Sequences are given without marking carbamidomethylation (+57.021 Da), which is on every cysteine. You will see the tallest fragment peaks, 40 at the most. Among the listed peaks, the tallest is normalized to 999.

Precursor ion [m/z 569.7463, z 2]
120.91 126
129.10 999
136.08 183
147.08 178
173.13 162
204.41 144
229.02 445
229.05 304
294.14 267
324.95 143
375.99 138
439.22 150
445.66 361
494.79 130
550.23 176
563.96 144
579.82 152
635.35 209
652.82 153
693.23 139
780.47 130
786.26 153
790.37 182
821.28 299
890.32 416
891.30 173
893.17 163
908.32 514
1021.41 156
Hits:
1. KCEDCQSLV - almost certain
PTMs: only the fixed ones
Chemical formula: C44H75N13O18S2
Error: -1.2 ppm
Bond coverage: 4 of 8
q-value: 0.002
Species: Homo sapiens
Precursor neutral mass: 1137.478 Da
Stretches of unproven order: K1-C5
Identified fragments:
120.91 126 n/a
129.10 999 n/a
136.08 183 n/a
147.08 178 n/a
173.13 162 n/a
204.41 144 n/a
229.02 445 n/a
229.05 304 n/a
294.14 267 n/a
324.95 143 n/a
375.99 138 n/a
439.22 150 n/a
445.66 361 b7-H2O 2+
494.79 130 n/a
550.23 176 n/a
563.96 144 n/a
579.82 152 n/a
635.35 209 n/a
652.82 153 n/a
693.23 139 b5
780.47 130 n/a
786.26 153 n/a
790.37 182 n/a
821.28 299 b6
890.32 416 b7-H2O
891.30 173 b7-NH3
893.17 163 n/a
908.32 514 b7
1021.41 156 b8

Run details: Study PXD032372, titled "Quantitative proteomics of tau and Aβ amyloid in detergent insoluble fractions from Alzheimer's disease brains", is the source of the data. Taxon: Homo sapiens. Recorded for this sample: material: frontal cortex; clinical group: Alzheimer's disease. Digestion: Lys-N. Tandem mass spectra were obtained on Orbitrap Eclipse by means of HCD fragmentation.